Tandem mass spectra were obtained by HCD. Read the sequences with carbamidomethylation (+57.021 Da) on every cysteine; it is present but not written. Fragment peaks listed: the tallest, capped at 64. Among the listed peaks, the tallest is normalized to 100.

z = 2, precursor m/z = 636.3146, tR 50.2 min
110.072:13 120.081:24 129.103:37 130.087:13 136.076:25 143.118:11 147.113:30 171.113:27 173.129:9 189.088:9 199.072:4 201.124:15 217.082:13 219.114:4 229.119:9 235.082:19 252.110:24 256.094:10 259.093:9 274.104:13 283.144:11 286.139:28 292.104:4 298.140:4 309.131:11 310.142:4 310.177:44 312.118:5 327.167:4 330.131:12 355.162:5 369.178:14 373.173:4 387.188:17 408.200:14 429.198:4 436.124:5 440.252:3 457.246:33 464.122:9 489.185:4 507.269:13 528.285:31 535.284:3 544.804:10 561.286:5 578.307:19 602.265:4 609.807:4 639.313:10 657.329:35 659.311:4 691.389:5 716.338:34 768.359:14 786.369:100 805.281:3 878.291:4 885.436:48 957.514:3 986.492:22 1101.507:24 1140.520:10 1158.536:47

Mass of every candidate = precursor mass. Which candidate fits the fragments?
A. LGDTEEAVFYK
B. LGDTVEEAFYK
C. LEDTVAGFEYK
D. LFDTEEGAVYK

LGDTVEEAFYK, choice B. Matched b and y ions per candidate: 10 for A, 13 for B, 3 for C and 3 for D.

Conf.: 99%
Assigned peaks:
147.113: y1
310.177: y2
457.246: y3
528.285: y4
657.329: y5
786.369: y6
885.436: y7
986.492: y8
1101.507: y9
1158.536: y10
171.113: b2
286.139: b3
387.188: b4
129.103: y1-H2O
130.087: y1-NH3
639.313: y5-H2O
768.359: y6-H2O
1140.520: y10-H2O
369.178: b4-H2O
143.118: a2
173.129: int(TV-CO)
189.088: int(DT-CO)
199.072: int(DT-H2O)
201.124: int(TV)
217.082: int(DT)
219.114: int(AF)
229.119: int(VE)
256.094: int(GDT-H2O)
259.093: int(EE)
274.104: int(GDT)
312.118: int(EEA-H2O)
330.131: int(EEA)
373.173: int(GDTV)
429.198: int(VEEA)
120.081: immonium F
136.076: immonium Y